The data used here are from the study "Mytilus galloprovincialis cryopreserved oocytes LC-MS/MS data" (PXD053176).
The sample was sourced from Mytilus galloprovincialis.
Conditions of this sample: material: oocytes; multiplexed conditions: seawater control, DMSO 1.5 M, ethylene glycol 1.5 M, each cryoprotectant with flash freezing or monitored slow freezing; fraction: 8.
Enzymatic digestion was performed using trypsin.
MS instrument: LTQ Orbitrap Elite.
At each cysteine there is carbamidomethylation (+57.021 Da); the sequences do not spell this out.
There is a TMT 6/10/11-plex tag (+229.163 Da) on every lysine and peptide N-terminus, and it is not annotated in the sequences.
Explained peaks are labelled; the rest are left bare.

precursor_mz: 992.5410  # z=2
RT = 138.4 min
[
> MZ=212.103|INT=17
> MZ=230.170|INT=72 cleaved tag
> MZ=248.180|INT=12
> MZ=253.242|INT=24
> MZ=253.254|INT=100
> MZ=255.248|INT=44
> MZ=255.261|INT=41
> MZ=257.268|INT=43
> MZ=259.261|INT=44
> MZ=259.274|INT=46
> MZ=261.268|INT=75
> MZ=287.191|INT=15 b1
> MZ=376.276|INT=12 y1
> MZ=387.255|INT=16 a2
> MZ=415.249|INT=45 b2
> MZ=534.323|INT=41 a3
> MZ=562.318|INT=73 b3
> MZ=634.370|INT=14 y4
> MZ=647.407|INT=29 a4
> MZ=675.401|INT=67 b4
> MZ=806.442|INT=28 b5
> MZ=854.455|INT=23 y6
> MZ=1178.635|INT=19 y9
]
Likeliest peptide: GQFLMPNIGYGSNK
Confidence in the match: confident, 99%
Mods: only the fixed ones
Calculated mass: 1983.0654 Da
Share of listed intensity explained: 50%
Bonds covered: 8 of 13
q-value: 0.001
Observed mass: 1983.067 Da